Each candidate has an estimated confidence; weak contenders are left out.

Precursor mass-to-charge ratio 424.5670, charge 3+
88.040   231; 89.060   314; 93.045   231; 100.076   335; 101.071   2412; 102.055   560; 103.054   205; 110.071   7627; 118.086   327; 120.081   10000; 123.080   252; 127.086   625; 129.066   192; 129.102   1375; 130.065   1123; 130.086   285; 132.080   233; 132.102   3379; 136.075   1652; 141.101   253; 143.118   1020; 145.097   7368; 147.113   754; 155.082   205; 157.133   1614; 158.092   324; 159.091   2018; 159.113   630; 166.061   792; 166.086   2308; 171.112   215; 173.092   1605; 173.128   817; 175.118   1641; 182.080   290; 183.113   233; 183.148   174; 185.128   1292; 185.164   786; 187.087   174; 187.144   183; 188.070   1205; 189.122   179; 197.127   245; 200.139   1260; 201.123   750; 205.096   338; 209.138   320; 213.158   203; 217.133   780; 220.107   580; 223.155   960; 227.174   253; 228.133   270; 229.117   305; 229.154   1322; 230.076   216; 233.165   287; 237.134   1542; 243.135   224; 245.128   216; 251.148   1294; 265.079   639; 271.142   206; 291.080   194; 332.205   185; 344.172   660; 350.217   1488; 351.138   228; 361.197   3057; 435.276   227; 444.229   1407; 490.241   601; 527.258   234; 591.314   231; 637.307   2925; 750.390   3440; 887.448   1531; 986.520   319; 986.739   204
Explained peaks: 102.055 Imm-E, 110.071 Imm-H, 120.081 Imm-F, 145.097 a2, 155.082 b2-H2O, 157.133 int AI-CO, 158.092 y1-NH3, 159.091 Imm-W, 173.092 b2, 175.118 y1, 185.128 int AI, 185.164 int IV-CO, 209.138 int VH-CO, 213.158 int IV, 223.155 int HL-CO, 237.134 int VH, 251.148 int HL, 344.172 y2-NH3, 350.217 int IVH, 361.197 y2, 444.229 y6^2, 490.241 y3, 527.258 int HLFE, 637.307 y4, 750.390 y5, 887.448 y6, 986.520 y7
Candidate: TAIVHLFEWR (very strong, 99%)
Precursor mass error: -2.4 ppm | Share of listed intensity explained: 64% | Bond coverage: 8 of 9 | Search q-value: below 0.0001 | Protein match: Alpha-amylase (amy2a, Q6P5J0) | Residues: 26-35 | Stretches of unproven order: T1-A2

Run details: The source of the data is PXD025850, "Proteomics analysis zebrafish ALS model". Sample species: Danio rerio. Sample conditions: material: whole larvae; time: 6 days post fertilization. Peptides were generated by digestion with trypsin. Instrument for these spectra: Q Exactive.